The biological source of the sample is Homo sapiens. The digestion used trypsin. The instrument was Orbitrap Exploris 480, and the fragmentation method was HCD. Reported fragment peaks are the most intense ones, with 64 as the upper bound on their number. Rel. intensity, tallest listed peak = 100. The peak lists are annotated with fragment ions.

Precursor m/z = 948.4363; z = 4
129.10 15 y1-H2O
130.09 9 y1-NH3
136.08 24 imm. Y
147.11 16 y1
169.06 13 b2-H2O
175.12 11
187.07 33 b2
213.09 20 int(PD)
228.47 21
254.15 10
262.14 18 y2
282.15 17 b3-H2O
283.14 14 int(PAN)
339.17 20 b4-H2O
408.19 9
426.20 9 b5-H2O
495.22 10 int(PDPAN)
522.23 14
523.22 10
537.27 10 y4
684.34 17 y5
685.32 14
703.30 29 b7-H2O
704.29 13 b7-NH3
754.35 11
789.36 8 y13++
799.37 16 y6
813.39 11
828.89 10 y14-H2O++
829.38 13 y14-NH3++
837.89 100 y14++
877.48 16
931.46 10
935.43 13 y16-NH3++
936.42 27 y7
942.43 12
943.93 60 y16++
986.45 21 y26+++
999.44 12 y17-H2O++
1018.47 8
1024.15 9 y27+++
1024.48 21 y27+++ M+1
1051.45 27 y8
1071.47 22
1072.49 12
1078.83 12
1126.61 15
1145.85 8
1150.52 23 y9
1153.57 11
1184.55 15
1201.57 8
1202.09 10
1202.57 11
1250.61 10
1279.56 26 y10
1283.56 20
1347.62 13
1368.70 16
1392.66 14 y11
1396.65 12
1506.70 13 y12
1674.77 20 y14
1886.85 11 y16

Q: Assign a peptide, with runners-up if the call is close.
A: EGLGSNYLGGRSPTEQEEPDPANLEVDHDFFQDK
Estimated confidence: confident, 99%